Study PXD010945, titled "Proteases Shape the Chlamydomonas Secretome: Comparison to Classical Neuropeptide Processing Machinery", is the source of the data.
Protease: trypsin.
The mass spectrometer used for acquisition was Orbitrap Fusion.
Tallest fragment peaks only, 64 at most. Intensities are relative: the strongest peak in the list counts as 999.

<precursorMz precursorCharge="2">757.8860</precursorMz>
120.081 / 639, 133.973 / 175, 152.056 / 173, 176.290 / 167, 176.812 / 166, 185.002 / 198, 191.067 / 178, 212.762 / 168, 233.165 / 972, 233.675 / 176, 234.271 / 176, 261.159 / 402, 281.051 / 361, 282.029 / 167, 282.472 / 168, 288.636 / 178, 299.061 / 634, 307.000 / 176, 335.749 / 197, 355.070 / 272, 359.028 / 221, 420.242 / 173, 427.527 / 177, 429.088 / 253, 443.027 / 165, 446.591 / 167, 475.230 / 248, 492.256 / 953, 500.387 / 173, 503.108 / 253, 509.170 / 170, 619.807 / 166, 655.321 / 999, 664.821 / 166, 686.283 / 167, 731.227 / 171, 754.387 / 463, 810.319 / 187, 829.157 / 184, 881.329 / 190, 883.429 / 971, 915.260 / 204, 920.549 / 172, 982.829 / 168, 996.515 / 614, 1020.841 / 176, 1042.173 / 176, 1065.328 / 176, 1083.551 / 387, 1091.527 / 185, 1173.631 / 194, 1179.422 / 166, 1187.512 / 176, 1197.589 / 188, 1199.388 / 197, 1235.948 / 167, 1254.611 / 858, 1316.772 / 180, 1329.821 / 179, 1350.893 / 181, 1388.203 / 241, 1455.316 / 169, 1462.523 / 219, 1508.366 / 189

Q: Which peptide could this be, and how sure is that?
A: FLGNSLEVYPYGR, 0.99

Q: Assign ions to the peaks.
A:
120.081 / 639 [immonium F], 133.973 / 175 [?], 152.056 / 173 [?], 176.290 / 167 [?], 176.812 / 166 [?], 185.002 / 198 [?], 191.067 / 178 [?], 212.762 / 168 [?], 233.165 / 972 [a2], 233.675 / 176 [?], 234.271 / 176 [?], 261.159 / 402 [b2], 281.051 / 361 [?], 282.029 / 167 [?], 282.472 / 168 [?], 288.636 / 178 [?], 299.061 / 634 [?], 307.000 / 176 [?], 335.749 / 197 [?], 355.070 / 272 [?], 359.028 / 221 [?], 420.242 / 173 [?], 427.527 / 177 [?], 429.088 / 253 [?], 443.027 / 165 [?], 446.591 / 167 [?], 475.230 / 248 [y4-NH3], 492.256 / 953 [y4], 500.387 / 173 [?], 503.108 / 253 [?], 509.170 / 170 [?], 619.807 / 166 [?], 655.321 / 999 [y5], 664.821 / 166 [?], 686.283 / 167 [?], 731.227 / 171 [?], 754.387 / 463 [y6], 810.319 / 187 [?], 829.157 / 184 [?], 881.329 / 190 [?], 883.429 / 971 [y7], 915.260 / 204 [?], 920.549 / 172 [?], 982.829 / 168 [?], 996.515 / 614 [y8], 1020.841 / 176 [?], 1042.173 / 176 [?], 1065.328 / 176 [?], 1083.551 / 387 [y9], 1091.527 / 185 [?], 1173.631 / 194 [?], 1179.422 / 166 [?], 1187.512 / 176 [?], 1197.589 / 188 [y10], 1199.388 / 197 [?], 1235.948 / 167 [?], 1254.611 / 858 [y11], 1316.772 / 180 [?], 1329.821 / 179 [?], 1350.893 / 181 [?], 1388.203 / 241 [?], 1455.316 / 169 [?], 1462.523 / 219 [?], 1508.366 / 189 [?]

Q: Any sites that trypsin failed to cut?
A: It has none.